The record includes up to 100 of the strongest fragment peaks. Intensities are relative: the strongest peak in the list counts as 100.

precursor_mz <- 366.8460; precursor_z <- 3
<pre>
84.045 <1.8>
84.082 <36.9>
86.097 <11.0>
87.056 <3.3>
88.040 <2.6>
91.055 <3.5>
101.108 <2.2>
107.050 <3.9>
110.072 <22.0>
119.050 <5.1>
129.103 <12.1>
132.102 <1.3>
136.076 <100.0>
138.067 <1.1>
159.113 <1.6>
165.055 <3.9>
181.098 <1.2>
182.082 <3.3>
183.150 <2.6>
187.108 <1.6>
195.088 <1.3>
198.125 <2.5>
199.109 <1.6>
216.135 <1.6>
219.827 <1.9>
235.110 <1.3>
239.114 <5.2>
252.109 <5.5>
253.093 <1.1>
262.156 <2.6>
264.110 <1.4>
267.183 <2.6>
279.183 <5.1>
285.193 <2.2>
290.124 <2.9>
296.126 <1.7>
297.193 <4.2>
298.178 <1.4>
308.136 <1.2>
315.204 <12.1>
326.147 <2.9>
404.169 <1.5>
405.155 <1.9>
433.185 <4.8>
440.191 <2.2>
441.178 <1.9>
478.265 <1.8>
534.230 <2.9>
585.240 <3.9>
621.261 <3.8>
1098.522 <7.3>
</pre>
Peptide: KSVYSTHNY
Match confidence: high, 99%
Other possibilities: nothing close
Calculated monoisotopic mass: 1097.5142 Da | Mass error: +1.8 ppm | Taxon: Homo sapiens | Order not shown by the fragments: K1-S2
Peak labels: 84.082 immonium K-NH3 | 87.056 immonium N | 101.108 a(1) | 110.072 immonium H | 136.076 immonium Y | 159.113 int. SV-CO | 182.082 y(1) | 187.108 int. SV | 198.125 b(2)-H2O | 199.109 b(2)-NH3 | 216.135 b(2) | 239.114 int. TH | 252.109 int. HN | 296.126 y(2) | 297.193 b(3)-H2O | 298.178 b(3)-NH3 | 308.136 int. STH-H2O | 315.204 b(3) | 326.147 int. STH | 433.185 y(3) | 440.191 int. STHN | 478.265 b(4) | 534.230 y(4) | 621.261 y(5) | 1098.522 precursor

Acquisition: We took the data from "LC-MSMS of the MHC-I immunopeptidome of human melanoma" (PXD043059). The biological material was derived from Homo sapiens. The study maps the MHC class I immunopeptidome of human melanoma to identify tumor antigens for immunotherapy. HLA class I-bound peptides were immunopurified and sequenced by LC-MS/MS, and the peptides were identified against sample-specific databases built from RNA-sequencing. The deposited runs come from several melanoma samples (cell lines or tumor tissues), each injected once or twice, with no treatment groups. Sample conditions: extract: MHC class I immunoprecipitated peptides. The workflow contained no protease digestion step. Acquisition instrument: orbitrap.